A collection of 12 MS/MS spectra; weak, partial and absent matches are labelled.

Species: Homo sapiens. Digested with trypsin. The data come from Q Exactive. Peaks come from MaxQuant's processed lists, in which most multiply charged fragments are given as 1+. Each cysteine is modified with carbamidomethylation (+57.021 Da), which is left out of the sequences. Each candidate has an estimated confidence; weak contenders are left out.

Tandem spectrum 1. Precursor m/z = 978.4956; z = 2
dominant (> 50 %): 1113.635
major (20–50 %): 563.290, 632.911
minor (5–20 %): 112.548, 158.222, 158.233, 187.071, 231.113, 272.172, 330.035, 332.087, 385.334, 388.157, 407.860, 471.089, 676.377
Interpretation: GEELGGGQDPVQLLSGFPR
How sure: highly likely, 90%
Other contenders: none close
Modified residues: none; Monoisotopic mass: 1954.9749 Da; Explained intensity: 50%; Cleavages seen: 5 of 18; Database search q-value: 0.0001; Neutral mass: 1954.977 Da
Fragment annotation: 187.07 = b2, 272.17 = y2, 563.29 = y5, 676.38 = y6, 1113.64 = y10

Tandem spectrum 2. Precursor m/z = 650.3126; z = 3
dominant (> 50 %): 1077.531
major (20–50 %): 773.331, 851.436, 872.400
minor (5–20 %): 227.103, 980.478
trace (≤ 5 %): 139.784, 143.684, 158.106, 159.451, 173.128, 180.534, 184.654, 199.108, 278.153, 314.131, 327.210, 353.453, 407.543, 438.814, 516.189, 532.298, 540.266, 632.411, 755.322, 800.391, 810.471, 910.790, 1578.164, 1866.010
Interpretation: KEVEGDDVPESIMLEMK
How sure: highly likely, 90%
Other contenders: none close
Modified residues: none; Monoisotopic mass: 1947.9169 Da; Explained intensity: 83%; Cleavages seen: 5 of 16; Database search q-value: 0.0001; Neutral mass: 1947.916 Da
Fragment annotation: 199.11 = PE-CO internal, 227.10 = PE internal, 278.15 = y2, 755.32 = b7-H2O, 773.33 = b7, 851.44 = y7, 872.40 = b8, 980.48 = y8, 1077.53 = y9

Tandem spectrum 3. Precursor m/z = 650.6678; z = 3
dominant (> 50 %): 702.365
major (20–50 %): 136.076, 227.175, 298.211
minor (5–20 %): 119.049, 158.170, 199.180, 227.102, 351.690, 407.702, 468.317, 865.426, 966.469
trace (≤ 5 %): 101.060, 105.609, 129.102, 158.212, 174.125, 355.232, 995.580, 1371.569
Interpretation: LLAVAIGADCTYPELTDK
How sure: highly likely, 90%
Other contenders: none close
Modified residues: only the fixed ones; Monoisotopic mass: 1948.9816 Da; Explained intensity: 86%; Cleavages seen: 6 of 17; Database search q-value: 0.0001; Neutral mass: 1948.982 Da
Fragment annotation: 129.10 = y1-H2O, 136.08 = immonium Y, 199.18 = a2, 227.10 = PE internal, 227.18 = b2, 298.21 = b3, 351.69 = y6^2+, 355.23 = LAVA internal, 468.32 = b5, 702.37 = y6, 865.43 = y7, 966.47 = y8

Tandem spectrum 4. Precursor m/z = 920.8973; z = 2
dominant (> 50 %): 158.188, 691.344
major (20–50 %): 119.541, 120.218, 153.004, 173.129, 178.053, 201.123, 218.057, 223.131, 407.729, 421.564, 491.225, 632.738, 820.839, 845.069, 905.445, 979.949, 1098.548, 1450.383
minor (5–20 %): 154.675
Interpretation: SIGCGDCSVDVTVCSPK
How sure: highly likely, 90%
Other contenders: none close
Modified residues: only the fixed ones; Monoisotopic mass: 1839.7801 Da; Explained intensity: 35%; Cleavages seen: 4 of 16; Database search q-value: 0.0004; Neutral mass: 1839.780 Da
Fragment annotation: 173.13 = a2, 201.12 = b2, 491.23 = y4, 691.34 = y6, 820.84 = y15^2+, 905.45 = y8

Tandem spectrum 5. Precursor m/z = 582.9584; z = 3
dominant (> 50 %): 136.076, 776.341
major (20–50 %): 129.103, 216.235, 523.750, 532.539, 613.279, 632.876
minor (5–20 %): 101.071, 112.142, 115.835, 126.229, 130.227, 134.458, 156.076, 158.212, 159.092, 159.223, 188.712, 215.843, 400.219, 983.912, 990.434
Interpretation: GSGVVIIMDVYSYSEK
How sure: highly likely, 90%
Other contenders: none close
Modified residues: none; Monoisotopic mass: 1745.8546 Da; Explained intensity: 46%; Cleavages seen: 4 of 15; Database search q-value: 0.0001; Neutral mass: 1745.853 Da
Fragment annotation: 129.10 = y1-H2O, 136.08 = immonium Y, 400.22 = b5, 613.28 = y5, 776.34 = y6, 990.43 = y8

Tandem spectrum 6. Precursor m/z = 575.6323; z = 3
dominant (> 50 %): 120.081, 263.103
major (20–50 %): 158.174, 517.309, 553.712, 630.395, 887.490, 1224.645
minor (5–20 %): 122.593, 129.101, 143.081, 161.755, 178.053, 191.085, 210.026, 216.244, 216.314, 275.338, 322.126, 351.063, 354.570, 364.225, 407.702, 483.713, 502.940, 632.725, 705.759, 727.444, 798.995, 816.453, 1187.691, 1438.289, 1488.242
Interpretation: SMPGKPPGMDPIASALR
How sure: highly likely, 90%
Other contenders: none close
Modified residues: none; Monoisotopic mass: 1723.8749 Da; Explained intensity: 20%; Cleavages seen: 5 of 16; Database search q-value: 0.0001; Neutral mass: 1723.875 Da
Fragment annotation: 191.09 = a2, 364.23 = y7^2+, 502.94 = y15^3+, 517.31 = y5, 630.40 = y6, 727.44 = y7, 1224.65 = y12

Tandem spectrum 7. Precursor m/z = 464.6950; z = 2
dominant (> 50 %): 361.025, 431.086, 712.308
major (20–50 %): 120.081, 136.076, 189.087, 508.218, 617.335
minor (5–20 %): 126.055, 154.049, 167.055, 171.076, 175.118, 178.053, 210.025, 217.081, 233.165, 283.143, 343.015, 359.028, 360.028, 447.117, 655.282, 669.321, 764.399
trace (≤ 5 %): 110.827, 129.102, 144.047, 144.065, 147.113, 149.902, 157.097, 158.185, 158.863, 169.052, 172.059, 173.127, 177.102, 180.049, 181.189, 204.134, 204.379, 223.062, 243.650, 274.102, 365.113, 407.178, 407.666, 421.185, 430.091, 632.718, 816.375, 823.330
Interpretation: SEGFSMDR
How sure: almost certain, 99%
Other contenders: none close
Modified residues: none; Monoisotopic mass: 927.3756 Da; Explained intensity: 31%; Cleavages seen: 5 of 7; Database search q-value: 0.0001; Neutral mass: 927.375 Da
Fragment annotation: 120.08 = immonium F, 175.12 = y1, 189.09 = a2, 217.08 = b2, 274.10 = b3, 421.19 = y3, 508.22 = y4, 655.28 = y5, 712.31 = y6, 823.33 = y7-H2O

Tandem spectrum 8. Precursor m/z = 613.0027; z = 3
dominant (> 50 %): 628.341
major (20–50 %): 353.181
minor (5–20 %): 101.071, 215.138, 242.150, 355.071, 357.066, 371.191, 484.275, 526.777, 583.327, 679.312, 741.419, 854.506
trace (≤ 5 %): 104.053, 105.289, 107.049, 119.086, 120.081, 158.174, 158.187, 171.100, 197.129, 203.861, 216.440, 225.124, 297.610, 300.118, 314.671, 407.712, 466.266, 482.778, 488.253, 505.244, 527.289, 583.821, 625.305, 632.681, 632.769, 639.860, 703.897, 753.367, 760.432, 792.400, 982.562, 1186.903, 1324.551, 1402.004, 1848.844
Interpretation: ESTLQLLSLVQHGQGAR
How sure: highly likely, 90%
Other contenders: none close
Modified residues: none; Monoisotopic mass: 1835.9854 Da; Explained intensity: 11%; Cleavages seen: 7 of 16; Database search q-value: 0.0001; Neutral mass: 1835.986 Da
Fragment annotation: 101.07 = immonium Q, 300.12 = b3-H2O, 488.25 = y5, 526.78 = y10^2+, 625.31 = y6, 639.86 = y12^2+, 703.90 = y13^2+, 753.37 = y7, 760.43 = y14^2+

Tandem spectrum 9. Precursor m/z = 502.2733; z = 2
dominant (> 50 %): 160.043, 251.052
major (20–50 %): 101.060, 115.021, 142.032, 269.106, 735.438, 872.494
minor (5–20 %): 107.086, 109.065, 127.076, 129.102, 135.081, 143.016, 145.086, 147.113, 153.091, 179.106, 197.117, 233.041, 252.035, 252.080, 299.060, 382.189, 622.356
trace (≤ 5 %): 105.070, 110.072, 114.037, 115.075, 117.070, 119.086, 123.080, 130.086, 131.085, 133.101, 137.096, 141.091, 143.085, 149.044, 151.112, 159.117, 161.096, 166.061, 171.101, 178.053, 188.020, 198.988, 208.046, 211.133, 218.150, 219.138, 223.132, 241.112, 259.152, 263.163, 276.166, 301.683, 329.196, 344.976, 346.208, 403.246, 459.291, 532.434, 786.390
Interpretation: MHLYLGAAK
How sure: almost certain, 99%
Other contenders: none close
Modified residues: none; Monoisotopic mass: 1002.5321 Da; Explained intensity: 22%; Cleavages seen: 7 of 8; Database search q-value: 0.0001; Neutral mass: 1002.532 Da
Fragment annotation: 110.07 = immonium H, 129.10 = y1-H2O, 130.09 = y1-NH3, 147.11 = y1, 218.15 = y2, 241.11 = a2, 269.11 = b2, 346.21 = y4, 382.19 = b3, 459.29 = y5, 622.36 = y6, 735.44 = y7, 786.39 = b7, 872.49 = y8

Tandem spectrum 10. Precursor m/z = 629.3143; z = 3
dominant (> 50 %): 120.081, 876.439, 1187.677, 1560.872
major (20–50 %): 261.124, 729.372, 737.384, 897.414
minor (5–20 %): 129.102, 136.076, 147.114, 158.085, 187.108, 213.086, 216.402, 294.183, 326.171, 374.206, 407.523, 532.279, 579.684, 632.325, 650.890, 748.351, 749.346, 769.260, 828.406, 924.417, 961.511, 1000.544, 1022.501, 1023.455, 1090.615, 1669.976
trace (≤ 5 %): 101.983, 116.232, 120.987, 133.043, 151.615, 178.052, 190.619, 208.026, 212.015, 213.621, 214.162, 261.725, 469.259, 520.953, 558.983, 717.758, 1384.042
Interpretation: RPNTPYFICSIQDFK
How sure: almost certain, 99%
Other contenders: none close
Modified residues: only the fixed ones; Monoisotopic mass: 1884.9193 Da; Explained intensity: 39%; Cleavages seen: 7 of 14; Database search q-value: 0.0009; Neutral mass: 1884.921 Da
Fragment annotation: 120.08 = immonium F, 129.10 = y1-H2O, 133.04 = immonium C(cam), 136.08 = immonium Y, 147.11 = y1, 294.18 = y2, 469.26 = b4, 729.37 = b6, 737.38 = y6, 876.44 = b7, 897.41 = y7

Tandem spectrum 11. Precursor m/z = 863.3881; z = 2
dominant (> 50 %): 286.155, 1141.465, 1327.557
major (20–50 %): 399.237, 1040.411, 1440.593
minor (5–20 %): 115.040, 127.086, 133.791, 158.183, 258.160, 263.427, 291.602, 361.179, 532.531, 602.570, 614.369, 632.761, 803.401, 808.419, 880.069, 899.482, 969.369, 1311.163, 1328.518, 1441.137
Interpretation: VWLWTACDFADGER
How sure: highly likely, 90%
Other contenders: none close
Modified residues: only the fixed ones; Monoisotopic mass: 1724.7617 Da; Explained intensity: 73%; Cleavages seen: 6 of 13; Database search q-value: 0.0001; Neutral mass: 1724.762 Da
Fragment annotation: 258.16 = a2, 286.16 = b2, 361.18 = y3, 399.24 = b3, 969.37 = y8, 1040.41 = y9, 1141.47 = y10, 1327.56 = y11, 1440.59 = y12

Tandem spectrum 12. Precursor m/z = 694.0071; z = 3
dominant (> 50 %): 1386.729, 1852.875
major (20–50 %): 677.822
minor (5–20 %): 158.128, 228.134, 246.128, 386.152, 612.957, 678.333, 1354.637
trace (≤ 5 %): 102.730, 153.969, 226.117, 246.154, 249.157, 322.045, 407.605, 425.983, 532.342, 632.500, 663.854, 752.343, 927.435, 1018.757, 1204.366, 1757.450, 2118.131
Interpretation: LNPQCIPYTLQNHYYR
How sure: about even, 60%
Other contenders: none close
Neutral mass: 2078.999 Da
Fragment annotation: 226.12 = PQ internal, 228.13 = b2, 677.82 = y10^2+, 752.34 = y5, 1354.64 = y10, 1852.88 = y14